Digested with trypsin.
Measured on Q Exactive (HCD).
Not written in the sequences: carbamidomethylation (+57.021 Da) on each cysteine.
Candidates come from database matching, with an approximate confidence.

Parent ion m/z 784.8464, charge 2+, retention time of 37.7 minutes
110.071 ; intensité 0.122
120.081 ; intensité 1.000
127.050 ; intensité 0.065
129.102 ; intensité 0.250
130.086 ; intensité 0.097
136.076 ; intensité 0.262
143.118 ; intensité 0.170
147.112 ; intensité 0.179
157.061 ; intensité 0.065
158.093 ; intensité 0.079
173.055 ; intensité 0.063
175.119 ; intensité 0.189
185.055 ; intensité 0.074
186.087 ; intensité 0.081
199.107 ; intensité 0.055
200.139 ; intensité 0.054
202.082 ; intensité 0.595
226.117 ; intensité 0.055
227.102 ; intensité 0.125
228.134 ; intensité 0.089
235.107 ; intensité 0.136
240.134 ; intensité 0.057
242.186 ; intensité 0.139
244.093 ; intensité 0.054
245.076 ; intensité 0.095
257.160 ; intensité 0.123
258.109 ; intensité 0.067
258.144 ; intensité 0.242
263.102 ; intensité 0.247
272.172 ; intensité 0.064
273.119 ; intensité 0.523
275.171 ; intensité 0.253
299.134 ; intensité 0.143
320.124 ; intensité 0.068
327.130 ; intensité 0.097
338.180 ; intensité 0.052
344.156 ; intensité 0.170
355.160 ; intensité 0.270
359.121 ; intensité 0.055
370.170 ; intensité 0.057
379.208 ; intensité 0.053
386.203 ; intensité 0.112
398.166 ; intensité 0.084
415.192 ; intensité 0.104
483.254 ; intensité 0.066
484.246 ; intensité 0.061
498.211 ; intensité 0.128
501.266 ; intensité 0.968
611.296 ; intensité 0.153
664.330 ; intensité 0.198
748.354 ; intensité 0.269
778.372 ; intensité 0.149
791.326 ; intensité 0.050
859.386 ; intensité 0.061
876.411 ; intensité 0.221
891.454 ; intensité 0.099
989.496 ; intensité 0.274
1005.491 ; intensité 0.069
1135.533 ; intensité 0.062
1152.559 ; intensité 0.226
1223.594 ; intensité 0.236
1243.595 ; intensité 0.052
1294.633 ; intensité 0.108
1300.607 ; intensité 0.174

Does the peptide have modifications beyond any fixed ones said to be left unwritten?
No modifications to list.

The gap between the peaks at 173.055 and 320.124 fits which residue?
The gap comes to 147.069. The residue that fits is phenylalanine (F), residue mass 147.068.

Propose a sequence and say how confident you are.
1. GDFDENLNYPEQK - 99%

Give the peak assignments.
mz,ion
120.081,immonium F
501.266,y4
355.160,internal PEQ
136.076,immonium Y
275.171,y2
129.102,y1-H2O
258.144,y2-NH3
664.330,y5
147.112,y1
778.372,y6
257.160,y2-H2O
386.203,y3-H2O
891.454,y7
130.086,y1-NH3
1005.491,y8
320.124,b3
483.254,y4-H2O
173.055,b2
359.121,internal DEN
791.326,b7
Probably co-isolated: SNAAAYLQHLCYR [z=2] - y1 175.119, b2 202.082, b3 273.119, y2 338.180, b4 344.156, b5 415.192, y3 498.211, y4 611.296, y5 748.354, y6 876.411, y7 989.496, y8 1152.559, y9 1223.594, y10 1294.633